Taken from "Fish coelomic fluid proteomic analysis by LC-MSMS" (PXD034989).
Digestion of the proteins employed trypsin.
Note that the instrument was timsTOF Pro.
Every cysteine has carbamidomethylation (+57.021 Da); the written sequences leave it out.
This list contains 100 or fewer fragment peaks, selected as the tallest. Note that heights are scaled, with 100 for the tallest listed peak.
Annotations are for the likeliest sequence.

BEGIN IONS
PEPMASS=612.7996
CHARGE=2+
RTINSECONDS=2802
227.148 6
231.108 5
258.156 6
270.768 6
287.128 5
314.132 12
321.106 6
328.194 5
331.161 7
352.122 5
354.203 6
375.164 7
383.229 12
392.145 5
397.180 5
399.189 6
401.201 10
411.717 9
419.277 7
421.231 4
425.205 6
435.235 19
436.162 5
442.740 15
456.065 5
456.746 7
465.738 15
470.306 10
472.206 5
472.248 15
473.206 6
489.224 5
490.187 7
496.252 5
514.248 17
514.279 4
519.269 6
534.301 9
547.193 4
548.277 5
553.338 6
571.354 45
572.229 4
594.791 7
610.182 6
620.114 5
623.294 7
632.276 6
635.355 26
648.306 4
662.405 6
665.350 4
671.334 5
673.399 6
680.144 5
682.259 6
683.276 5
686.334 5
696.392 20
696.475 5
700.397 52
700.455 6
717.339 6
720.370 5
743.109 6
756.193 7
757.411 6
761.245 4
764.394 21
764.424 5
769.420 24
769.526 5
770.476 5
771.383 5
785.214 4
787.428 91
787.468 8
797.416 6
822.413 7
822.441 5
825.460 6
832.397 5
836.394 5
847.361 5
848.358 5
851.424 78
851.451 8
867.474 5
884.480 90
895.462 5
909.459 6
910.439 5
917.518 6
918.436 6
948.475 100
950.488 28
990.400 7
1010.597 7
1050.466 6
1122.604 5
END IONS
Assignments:
435.24 → y3 +LM(+15.99)R
534.30 → y4 +V
635.36 → y5 +T
764.39 → y6 +E
851.42 → y7 +S
948.48 → y8 +P
548.28 → y9^2+ +F
1050.47 → b9
258.16 → y2-CH4SO
470.31 → y4-CH4SO
571.35 → y5-CH4SO
700.40 → y6-CH4SO
787.43 → y7-CH4SO
884.48 → y8-CH4SO
465.74 → y8-H2O^2+
572.23 → b5-H2O
314.13 → internal PSE
514.25 → internal PSETV
Proposed sequence: EFPSETVLM(+15.99)R
Conf.: 0.99
Precursor error: -0.8 ppm; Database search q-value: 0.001; Precursor neutral mass: 1223.585 Da